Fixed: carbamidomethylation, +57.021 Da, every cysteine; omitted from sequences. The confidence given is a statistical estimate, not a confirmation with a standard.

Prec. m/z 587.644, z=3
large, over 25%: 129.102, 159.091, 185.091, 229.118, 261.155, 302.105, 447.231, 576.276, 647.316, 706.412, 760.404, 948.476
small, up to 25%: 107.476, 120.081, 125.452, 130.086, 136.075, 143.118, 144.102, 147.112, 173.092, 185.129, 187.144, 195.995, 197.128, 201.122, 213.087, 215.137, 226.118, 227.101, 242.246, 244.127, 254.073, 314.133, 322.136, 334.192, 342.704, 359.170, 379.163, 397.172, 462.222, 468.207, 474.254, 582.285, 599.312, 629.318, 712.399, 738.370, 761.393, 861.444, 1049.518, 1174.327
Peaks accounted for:
| m/z | ion |
|---|---|
| 129.102 | y1-H2O |
| 130.086 | y1-NH3 |
| 147.112 | y1 |
| 159.091 | immonium W |
| 185.129 | int LA |
| 187.144 | int LT-CO |
| 197.128 | int LT-H2O |
| 201.122 | a2 |
| 215.137 | int LT |
| 229.118 | b2 |
| 244.127 | y2-NH3 |
| 261.155 | y2 |
| 447.231 | y3 |
| 576.276 | y4 |
| 582.285 | b5-NH3 |
| 599.312 | b5 |
| 647.316 | y5 |
| 712.399 | b6 |
| 760.404 | y6 |
| 861.444 | y7 |
| 948.476 | y8 |
| 1049.518 | y9 |
Sequence: IDKQNLTSTLAEWNK
Confidence: 0.99
Modified residues: none
Elemental formula: C77H125N21O26
Monoisotopic mass: 1759.9105 Da
Explained intensity: 61%
Bonds covered: 11 of 14
Species: Liquorilactobacillus hordei
Observed mass: 1759.910 Da
Order not fixed by the main ion series: I1-D2, K3-N5

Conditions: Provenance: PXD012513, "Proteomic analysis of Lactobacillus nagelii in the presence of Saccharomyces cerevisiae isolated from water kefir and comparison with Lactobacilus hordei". Recorded for this sample: organism: Liquorilactobacillus hordei; strain: TMW 1.1822; material: whole culture cells; treatment: none (single culture); time: 10 hour; medium: water kefir medium. The protease here was trypsin. Measured on Q Exactive HF (HCD).